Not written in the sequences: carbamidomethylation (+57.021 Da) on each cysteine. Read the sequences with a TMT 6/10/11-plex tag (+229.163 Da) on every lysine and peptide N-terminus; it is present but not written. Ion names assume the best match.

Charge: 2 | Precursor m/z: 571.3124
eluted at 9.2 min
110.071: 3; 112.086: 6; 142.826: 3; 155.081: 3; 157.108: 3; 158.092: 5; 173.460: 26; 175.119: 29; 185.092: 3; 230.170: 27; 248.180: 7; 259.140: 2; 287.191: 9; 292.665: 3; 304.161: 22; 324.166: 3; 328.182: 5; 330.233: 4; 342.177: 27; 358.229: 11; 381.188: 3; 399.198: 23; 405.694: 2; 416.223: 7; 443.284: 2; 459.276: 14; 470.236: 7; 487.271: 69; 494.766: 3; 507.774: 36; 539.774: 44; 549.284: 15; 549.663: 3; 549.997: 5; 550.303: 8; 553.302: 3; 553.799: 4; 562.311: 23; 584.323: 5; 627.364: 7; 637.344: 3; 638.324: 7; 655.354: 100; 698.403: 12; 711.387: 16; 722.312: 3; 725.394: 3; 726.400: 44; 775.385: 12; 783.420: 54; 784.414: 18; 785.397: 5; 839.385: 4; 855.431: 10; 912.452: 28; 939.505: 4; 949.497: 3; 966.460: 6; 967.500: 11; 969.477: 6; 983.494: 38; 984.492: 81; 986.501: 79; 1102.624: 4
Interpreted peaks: 175.119 -> y1, 416.223 -> y4, 328.182 -> y7²⁺, 855.431 -> y9, 287.191 -> b1, 358.229 -> b2, 487.271 -> b3, 584.323 -> b4, 655.354 -> b5, 726.400 -> b6, 783.420 -> b7, 967.500 -> b9, 157.108 -> y1-H2O, 158.092 -> y1-NH3, 342.177 -> y3-NH3, 399.198 -> y4-NH3, 470.236 -> y5-NH3, 638.324 -> y7-NH3, 637.344 -> b5-H2O, 949.497 -> b9-H2O, 330.233 -> a2, 459.276 -> a3, 627.364 -> a5, 698.403 -> a6, 939.505 -> a9, 562.311 -> prec-H2O²⁺, 155.081 -> int(GP), 185.092 -> int(PS), 112.086 -> imm. R-NH3, 230.170 -> whole tag
Top candidate: GAEPAAGPSR, 99%
Modifications: only the fixed ones | Molecular formula: C45[13C]4H81N14[15N]O16 | Precursor error: +1.1 ppm | Backbone bonds with an ion: 8 of 9 | Protein: Rab11 family-interacting protein 5 (RAB11FIP5, Q9BXF6) | Position in protein: 6-15 | Organism: Homo sapiens | Precursor neutral mass: 1140.610 Da

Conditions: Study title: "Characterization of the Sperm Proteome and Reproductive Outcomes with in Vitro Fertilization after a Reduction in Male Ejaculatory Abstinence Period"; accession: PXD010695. This sample is of Homo sapiens origin. Conditions of this sample: material: sperm from semen; clinical group: normal. Protease: trypsin. Measured on Orbitrap Fusion (HCD).